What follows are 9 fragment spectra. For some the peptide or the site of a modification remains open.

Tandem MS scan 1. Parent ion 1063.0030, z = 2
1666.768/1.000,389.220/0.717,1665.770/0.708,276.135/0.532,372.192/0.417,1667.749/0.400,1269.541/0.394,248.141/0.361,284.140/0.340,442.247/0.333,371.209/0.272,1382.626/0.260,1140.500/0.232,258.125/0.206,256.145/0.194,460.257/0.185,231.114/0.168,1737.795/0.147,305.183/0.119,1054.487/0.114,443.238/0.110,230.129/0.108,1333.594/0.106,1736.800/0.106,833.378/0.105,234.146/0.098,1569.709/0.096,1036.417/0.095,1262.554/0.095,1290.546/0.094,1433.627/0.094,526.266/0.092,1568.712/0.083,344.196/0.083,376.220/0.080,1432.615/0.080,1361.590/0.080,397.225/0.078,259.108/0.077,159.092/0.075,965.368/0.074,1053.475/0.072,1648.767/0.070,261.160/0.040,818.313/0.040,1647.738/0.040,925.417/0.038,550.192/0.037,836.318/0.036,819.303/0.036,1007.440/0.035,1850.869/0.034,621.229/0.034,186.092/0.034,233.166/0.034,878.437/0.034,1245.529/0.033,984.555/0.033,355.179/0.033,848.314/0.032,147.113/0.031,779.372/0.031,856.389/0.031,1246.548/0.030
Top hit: unidentified

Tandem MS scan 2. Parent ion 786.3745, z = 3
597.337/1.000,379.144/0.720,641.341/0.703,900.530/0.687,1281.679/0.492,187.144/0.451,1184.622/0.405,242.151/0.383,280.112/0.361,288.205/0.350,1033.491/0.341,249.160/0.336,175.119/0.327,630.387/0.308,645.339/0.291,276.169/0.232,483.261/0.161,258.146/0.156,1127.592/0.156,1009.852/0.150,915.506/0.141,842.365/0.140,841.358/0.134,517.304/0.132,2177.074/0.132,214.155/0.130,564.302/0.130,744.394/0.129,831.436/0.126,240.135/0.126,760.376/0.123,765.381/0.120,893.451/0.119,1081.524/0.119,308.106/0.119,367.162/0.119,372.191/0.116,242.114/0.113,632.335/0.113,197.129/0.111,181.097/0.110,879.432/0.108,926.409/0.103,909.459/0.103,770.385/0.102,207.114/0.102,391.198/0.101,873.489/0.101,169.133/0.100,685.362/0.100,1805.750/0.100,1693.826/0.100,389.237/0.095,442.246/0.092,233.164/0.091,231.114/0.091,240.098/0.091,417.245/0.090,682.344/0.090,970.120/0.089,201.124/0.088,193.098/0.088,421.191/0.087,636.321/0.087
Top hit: C[Carbamidomethyl]FAIGYEFSPGPDEGVIQLEK at M+1 - secure
Fragment assignments:
- int(SPG), 242.114
- int(AIG), 242.151
- y2-H2O, 258.146
- a2, 280.112
- b2, 308.106
- int(PGPD), 367.162
- b3, 379.144
- y3, 389.237
- y4, 517.304
- y10 2+, 564.302
- y5, 630.387
- y12-H2O 2+, 632.335
- y12 2+, 641.341
- b7, 841.358
- b7 iso1, 842.365
- y8, 915.506
- y10, 1127.592
- y11, 1184.622
- y12, 1281.679

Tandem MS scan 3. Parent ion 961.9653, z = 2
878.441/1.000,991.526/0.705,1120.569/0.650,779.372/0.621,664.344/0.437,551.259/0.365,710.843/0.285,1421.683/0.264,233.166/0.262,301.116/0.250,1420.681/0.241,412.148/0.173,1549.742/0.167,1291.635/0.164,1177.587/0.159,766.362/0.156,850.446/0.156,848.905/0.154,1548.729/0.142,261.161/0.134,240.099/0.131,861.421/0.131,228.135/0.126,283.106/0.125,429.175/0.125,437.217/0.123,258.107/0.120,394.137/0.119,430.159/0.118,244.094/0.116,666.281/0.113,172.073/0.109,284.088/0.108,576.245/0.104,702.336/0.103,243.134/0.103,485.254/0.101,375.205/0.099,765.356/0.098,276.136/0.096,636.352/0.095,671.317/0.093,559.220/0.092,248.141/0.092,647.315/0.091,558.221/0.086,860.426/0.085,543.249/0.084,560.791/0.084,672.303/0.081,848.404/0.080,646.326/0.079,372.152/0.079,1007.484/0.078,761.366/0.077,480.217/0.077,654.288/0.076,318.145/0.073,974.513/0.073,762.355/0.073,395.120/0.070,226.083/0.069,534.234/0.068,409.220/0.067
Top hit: no confident match

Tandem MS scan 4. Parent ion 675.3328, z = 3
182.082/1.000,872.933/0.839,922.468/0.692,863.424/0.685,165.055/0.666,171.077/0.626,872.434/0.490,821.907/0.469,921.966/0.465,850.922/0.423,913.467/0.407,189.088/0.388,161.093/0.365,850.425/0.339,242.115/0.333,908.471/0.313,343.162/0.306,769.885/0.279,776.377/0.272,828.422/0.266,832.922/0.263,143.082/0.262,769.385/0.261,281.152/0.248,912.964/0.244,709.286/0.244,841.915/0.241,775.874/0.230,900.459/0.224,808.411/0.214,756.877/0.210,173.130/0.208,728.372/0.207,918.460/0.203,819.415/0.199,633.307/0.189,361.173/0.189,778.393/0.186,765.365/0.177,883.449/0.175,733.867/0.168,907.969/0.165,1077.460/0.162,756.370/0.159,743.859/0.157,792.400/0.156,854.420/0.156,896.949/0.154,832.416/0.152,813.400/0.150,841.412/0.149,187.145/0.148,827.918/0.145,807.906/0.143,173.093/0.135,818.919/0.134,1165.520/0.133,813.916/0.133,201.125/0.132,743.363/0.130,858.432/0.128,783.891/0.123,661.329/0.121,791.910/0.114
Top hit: no reliable match

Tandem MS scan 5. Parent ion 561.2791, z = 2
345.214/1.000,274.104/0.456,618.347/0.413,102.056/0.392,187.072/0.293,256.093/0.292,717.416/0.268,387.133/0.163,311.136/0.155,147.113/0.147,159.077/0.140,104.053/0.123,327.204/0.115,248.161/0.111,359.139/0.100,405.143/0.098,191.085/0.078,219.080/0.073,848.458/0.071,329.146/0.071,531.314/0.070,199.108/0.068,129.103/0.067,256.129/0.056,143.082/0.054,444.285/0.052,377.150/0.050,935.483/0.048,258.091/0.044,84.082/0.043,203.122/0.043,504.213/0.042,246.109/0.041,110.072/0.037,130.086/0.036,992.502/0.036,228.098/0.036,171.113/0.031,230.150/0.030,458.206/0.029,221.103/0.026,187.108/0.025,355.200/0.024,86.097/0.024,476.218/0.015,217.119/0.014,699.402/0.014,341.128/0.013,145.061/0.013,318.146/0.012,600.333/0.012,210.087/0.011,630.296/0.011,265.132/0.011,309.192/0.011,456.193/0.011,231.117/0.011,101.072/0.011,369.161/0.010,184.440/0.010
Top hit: [Acetyl]-AGSM[Oxidation]VSSVPTK - secure
Fragment assignments:
- imm K-NH3, 84.082
- imm M, 104.053
- y1-H2O, 129.103
- y1-NH3, 130.086
- a2, 143.082
- int(GS), 145.061
- y1, 147.113
- int(PT-CO), 171.113
- int(VS), 187.108
- int(PT), 199.108
- y2-H2O, 230.150
- y2, 248.161
- y3-H2O, 327.204
- y3, 345.214
- a4, 377.150
- b4-H2O, 387.133
- b4, 405.143
- y4, 444.285
- a5, 476.218
- b5, 504.213
- y5, 531.314
- y6-H2O, 600.333
- y6, 618.347
- y7-H2O, 699.402
- y7, 717.416

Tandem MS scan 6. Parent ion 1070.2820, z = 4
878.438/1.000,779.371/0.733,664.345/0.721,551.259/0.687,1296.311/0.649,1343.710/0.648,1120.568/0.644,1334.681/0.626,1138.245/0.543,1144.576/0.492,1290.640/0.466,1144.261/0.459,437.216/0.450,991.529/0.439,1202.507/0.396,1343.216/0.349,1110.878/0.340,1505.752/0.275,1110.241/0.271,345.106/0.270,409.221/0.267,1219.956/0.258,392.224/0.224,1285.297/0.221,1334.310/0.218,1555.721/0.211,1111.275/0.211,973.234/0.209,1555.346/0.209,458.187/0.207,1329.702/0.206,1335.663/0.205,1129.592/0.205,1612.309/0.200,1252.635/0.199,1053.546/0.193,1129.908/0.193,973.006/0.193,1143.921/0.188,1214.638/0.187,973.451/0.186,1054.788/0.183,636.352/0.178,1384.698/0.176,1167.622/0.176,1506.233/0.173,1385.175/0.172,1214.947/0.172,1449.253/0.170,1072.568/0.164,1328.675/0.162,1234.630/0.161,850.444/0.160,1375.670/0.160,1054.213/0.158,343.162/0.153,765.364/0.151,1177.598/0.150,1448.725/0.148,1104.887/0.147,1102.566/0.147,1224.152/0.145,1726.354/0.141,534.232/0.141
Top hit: no confident match

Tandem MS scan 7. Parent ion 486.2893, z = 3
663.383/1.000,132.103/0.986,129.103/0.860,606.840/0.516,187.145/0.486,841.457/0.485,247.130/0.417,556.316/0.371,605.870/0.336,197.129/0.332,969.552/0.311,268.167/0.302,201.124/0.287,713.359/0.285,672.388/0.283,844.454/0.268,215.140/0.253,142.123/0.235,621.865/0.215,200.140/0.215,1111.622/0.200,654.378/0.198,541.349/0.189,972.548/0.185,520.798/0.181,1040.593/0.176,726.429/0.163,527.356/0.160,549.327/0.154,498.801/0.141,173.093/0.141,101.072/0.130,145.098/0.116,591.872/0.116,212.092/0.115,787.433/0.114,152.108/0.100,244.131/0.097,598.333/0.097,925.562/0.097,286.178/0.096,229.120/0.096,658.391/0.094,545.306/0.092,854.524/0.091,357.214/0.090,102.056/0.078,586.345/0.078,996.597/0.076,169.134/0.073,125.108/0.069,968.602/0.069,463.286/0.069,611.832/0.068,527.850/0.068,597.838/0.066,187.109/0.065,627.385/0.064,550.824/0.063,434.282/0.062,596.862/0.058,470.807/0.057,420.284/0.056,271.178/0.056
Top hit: no reliable match

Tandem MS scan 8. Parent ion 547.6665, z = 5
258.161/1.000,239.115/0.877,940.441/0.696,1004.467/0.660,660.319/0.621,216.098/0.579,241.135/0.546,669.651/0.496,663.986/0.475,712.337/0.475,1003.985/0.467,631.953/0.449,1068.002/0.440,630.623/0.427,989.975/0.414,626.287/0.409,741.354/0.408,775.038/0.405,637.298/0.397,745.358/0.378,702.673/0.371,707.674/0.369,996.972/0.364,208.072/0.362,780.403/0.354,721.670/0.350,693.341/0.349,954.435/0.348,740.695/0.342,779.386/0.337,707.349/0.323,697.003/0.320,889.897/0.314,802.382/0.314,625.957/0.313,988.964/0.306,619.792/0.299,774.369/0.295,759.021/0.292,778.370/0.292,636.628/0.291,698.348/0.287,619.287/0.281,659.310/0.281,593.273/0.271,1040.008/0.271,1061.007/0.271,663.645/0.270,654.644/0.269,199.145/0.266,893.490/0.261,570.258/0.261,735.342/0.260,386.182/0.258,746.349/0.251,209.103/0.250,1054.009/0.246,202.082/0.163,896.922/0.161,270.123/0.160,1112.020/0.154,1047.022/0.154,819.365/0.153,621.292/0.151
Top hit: no confident match

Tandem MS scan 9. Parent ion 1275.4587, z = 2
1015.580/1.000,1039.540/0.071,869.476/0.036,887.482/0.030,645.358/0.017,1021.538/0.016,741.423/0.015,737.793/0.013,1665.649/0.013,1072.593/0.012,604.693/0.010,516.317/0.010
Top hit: no confident match

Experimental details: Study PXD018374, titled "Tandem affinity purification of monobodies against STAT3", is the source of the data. Organism of origin: Homo sapiens. Tandem affinity purification of tagged monobodies against STAT3 from two human leukemia cell lines to test target specificity. Each lane of the SDS-PAGE gel was cut into 4 slices, giving 16 samples. The design is an affinity-enrichment experiment using two monobodies in Jurkat and K562 cells. The measurements were made on Q Exactive.